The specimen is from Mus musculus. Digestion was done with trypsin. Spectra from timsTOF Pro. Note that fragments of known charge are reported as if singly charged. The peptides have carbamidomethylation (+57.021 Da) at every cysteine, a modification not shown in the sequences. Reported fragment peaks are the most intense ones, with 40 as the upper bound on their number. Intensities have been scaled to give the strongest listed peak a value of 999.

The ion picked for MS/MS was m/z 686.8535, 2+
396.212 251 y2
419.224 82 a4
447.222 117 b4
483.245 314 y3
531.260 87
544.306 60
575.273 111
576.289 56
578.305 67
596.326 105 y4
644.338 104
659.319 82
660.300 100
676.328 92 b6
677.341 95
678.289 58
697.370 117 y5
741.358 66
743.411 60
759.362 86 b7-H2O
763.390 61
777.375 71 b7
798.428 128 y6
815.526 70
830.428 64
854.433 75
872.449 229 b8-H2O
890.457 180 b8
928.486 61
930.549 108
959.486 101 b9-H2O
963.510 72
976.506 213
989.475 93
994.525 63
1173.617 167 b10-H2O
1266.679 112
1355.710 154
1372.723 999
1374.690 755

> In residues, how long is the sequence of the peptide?
11 residues long.

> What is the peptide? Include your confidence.
VEAFQTTISK[+86.0368]Y
Certainty: 0.90

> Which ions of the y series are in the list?
y2, y3, y4, y5 and y6.

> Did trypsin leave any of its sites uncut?
None present.

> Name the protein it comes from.
Proteasome activator complex subunit 2 (Psme2, P97372), residues 157 to 167.

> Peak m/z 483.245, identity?
m/z 483.245 is assigned as y3, that is, the last 3 residues (SKY), charge 1+.